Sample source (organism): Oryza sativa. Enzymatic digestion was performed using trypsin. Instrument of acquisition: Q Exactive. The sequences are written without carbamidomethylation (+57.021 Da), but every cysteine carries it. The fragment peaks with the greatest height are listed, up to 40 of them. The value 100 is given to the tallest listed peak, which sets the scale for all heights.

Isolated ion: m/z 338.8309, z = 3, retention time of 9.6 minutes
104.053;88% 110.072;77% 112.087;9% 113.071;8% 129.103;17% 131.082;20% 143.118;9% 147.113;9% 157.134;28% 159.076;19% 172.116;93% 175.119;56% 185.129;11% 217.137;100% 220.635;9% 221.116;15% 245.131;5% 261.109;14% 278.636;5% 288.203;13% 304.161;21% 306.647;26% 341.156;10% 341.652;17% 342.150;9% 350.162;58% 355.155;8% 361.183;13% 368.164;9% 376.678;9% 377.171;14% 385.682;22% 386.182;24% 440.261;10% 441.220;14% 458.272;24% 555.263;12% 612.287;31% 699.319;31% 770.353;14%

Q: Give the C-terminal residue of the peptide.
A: Residue: arginine (R).

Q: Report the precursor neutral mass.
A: It is 1013.471 Da, since (m/z − 1.00728) × 3 gives that value.

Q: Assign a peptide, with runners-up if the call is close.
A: MIASGNHER
Chance of being right: 99%

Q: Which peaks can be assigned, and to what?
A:
- a2, 217.137
- M immonium, 104.053
- H immonium, 110.072
- y6 2+, 350.162
- y1, 175.119
- y5, 612.287
- y6, 699.319
- IA-CO internal, 157.134
- y5 2+, 306.647
- y7 2+, 385.682
- y2, 304.161
- AS-CO internal, 131.082
- AS internal, 159.076
- y6-NH3 2+, 341.652
- y3 2+, 221.116
- y7-NH3 2+, 377.171
- y3, 441.220
- y7, 770.353
- y4, 555.263
- IA internal, 185.129
- y6-H2O 2+, 341.156
- y7-H2O 2+, 376.678
- R-NH3 immonium, 112.087
- b2, 245.131

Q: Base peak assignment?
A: Identity of m/z 217.137: a2 - the first 2 residues (MI), charge 1+, minus CO.